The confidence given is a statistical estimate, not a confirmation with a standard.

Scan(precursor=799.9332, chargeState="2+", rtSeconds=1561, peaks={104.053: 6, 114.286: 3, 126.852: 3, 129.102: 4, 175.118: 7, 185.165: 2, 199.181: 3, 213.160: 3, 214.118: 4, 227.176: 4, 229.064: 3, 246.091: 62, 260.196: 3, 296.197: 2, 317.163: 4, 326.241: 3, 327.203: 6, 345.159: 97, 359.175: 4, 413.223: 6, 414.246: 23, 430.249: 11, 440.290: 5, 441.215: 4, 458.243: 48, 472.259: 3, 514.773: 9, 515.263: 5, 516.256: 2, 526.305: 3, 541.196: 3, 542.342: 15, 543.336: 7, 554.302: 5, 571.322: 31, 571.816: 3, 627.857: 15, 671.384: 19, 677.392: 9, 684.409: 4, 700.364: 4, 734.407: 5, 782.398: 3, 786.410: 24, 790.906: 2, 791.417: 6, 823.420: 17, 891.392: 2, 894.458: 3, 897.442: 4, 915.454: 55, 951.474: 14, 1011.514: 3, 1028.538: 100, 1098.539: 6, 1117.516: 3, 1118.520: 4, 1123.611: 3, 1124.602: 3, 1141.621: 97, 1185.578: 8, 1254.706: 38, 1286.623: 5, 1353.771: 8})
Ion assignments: 104.05 -> M immonium, 175.12 -> y1, 185.17 -> internal-VI-CO, 199.18 -> internal-II-CO, 213.16 -> internal-VI, 214.12 -> internal-NV, 227.18 -> internal-II, 229.06 -> b2-NH3, 246.09 -> b2, 317.16 -> a3, 326.24 -> internal-VII, 327.20 -> internal-NVI, 345.16 -> b3, 414.25 -> y4, 430.25 -> a4, 440.29 -> internal-NVII, 441.22 -> b4-NH3, 458.24 -> b4, 514.77 -> y9^2+, 542.34 -> y5, 543.34 -> a5, 554.30 -> b5-NH3, 571.32 -> b5, 627.86 -> y11^2+, 671.38 -> y6, 677.39 -> y12^2+, 684.41 -> b6, 734.41 -> y13^2+, 786.41 -> y7, 791.42 -> precursor-NH3^2+, 897.44 -> y8-H2O, 915.45 -> y8, 1011.51 -> y9-NH3, 1028.54 -> y9, 1123.61 -> y10-H2O, 1124.60 -> y10-NH3, 1141.62 -> y10, 1254.71 -> y11, 1353.77 -> y12
Matches:
1) MNVIIIEDEKPAAR | 99%
Modifications: none; Monoisotopic mass: 1597.8498 Da; Precursor mass error: +1.3 ppm; Matched intensity: 87%; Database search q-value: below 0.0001; Protein match: Two component transcriptional regulator, LytTR family (Celly_2519, F0RI55); Residues: 1-14; Stretches of unproven order: P11-A13
Probably co-isolated: LSLTSFGAPQTHGQR (2+, m/z 800.42): 823.42 -> y7, 894.46 -> y8, 951.47 -> y9, 1098.54 -> y10, 1185.58 -> y11, 1286.62 -> y12

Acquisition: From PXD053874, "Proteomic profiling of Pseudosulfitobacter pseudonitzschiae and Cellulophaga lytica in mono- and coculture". The study's record names Cellulophaga lytica and Pseudosulfitobacter pseudonitzschiae. Protease used: trypsin. The measurements used Orbitrap Exploris 480 as the mass spectrometer and HCD for fragmentation.